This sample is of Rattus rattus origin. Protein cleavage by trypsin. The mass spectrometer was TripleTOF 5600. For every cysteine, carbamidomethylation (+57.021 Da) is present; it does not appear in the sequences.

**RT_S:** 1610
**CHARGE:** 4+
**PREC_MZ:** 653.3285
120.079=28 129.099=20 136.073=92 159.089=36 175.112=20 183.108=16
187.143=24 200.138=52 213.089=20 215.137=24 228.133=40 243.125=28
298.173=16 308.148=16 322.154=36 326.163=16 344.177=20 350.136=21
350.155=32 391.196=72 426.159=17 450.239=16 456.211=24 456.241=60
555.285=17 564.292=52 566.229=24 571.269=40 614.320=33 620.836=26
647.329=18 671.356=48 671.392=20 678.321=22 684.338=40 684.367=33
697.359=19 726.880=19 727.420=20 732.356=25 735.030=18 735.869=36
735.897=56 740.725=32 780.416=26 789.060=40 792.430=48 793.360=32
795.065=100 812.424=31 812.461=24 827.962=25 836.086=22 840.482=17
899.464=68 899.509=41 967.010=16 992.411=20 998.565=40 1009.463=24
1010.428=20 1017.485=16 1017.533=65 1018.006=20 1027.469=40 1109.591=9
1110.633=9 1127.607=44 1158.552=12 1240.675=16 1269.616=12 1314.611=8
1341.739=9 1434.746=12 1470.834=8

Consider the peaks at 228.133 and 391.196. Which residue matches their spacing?
Gap: 163.063 | Match: tyrosine (Y) | Residue mass: 163.063

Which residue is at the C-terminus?
Residue: arginine (R).

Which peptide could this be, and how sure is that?
NLYWTDYALETIEVSKIDGSHR
Confidence in the match: confident

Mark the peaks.
Y immonium = 136.073, W immonium = 159.089, internal TI-CO = 187.143, a2 = 200.138, internal TI = 215.137, b2 = 228.133, internal DYA = 350.136, b3 = 391.196, y8++ = 450.239, y10-H2O++ = 555.285, y10++ = 564.292, y5 = 571.269, y11++ = 620.836, y12++ = 671.356, b5 = 678.321, y6 = 684.338, y13-H2O++ = 726.880, y13++ = 735.869, y14++ = 792.430, b6 = 793.360, y20+++ = 795.065, y7 = 812.424, y8 = 899.464, b8-NH3 = 1010.428, b8 = 1027.469, y10-H2O = 1109.591, y11 = 1240.675